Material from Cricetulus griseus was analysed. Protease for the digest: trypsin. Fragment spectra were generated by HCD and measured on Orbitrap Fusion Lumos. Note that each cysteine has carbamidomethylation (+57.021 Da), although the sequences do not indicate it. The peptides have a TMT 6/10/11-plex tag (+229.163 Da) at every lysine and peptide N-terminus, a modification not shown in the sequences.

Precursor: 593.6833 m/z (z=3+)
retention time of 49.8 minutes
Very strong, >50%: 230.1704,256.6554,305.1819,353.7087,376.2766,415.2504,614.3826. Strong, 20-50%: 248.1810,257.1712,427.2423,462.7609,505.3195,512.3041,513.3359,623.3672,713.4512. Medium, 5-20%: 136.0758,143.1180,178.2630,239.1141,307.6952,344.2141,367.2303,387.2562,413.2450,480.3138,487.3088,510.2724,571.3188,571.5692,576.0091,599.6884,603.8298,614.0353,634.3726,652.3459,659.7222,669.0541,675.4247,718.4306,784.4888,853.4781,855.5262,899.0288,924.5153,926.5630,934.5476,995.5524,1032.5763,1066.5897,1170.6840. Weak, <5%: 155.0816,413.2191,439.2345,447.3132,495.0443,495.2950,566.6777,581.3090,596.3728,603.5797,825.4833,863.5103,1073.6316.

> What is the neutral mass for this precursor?
1778.028 Da, i.e. (m/z − 1.00728) × 3.

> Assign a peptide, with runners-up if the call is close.
NAPPPFAAAVTHK
Conf.: almost certain, 99%

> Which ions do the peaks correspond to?
376.28: y1
513.34: y2
257.17: y2++
614.38: y3
307.70: y3++
713.45: y4
784.49: y5
855.53: y6
926.56: y7
1073.63: y8
1170.68: y9
634.37: y10++
344.21: b1
415.25: b2
512.30: b3
853.48: b6
924.52: b7
995.55: b8
1066.59: b9
596.37: y3-H2O
387.26: a2
825.48: a6
239.11: int. TH
413.22: int. PPFA
439.23: int. PPPF
510.27: int. PPPFA
581.31: int. PPPFAA
230.17: cleaved tag

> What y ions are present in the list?
y1, y2, y3, y4, y5, y6, y7, y8, y9 and y10.

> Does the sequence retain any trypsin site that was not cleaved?
No.